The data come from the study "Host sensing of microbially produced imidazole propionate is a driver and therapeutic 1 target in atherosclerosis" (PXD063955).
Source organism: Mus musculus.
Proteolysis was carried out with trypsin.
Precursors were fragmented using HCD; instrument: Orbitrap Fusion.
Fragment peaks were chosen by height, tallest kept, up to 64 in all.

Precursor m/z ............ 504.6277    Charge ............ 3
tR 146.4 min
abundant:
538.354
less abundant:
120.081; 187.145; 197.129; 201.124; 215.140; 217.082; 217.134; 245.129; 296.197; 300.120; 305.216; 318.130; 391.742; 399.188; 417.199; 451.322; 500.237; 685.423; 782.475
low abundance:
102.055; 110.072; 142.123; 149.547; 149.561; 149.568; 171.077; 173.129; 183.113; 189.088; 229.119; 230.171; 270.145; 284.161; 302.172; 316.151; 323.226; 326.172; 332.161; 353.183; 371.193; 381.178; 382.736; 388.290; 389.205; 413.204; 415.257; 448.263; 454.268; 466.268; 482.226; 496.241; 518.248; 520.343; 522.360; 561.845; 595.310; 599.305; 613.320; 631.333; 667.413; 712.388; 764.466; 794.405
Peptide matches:
1. ITVTSEVPFSK[TMTpro] - 99%
Calculated monoisotopic mass: 1510.8568 Da; Error: +3.0 ppm; Intensity explained: 79%; Cleavages seen: 7 of 10; From protein: Large ribosomal subunit protein eL22 (Rpl22, P67984); Residues: 70-80; Species: Mus musculus; Stretches of unproven order: I1-T2, V3-T4, S5-E6
Assignments:
538.354 → y2
685.423 → y3
451.322 → y1
217.134 → internal PF-CO
782.475 → y4
300.120 → internal TSE-H2O
187.145 → a2
120.081 → imm. F
201.124 → internal TV
197.129 → b2-H2O
215.140 → b2
245.129 → internal PF
417.199 → internal VTSE
318.130 → internal TSE
305.216 → cleaved tag
217.082 → internal SE
391.742 → y4++
296.197 → b3-H2O
173.129 → internal TV-CO
613.320 → b6-H2O
382.736 → y4-H2O++
171.077 → internal TS-H2O
284.161 → internal TVT-H2O
302.172 → internal TVT
189.088 → internal TS
316.151 → internal SEV
667.413 → y3-H2O
183.113 → internal TV-H2O
764.466 → y4-H2O
389.205 → internal TVTS
631.333 → b6
102.055 → imm. E
520.343 → y2-H2O
413.204 → internal SEVP
229.119 → internal EV
415.257 → b4
326.172 → internal EVP
712.388 → b7-H2O
332.161 → internal PFS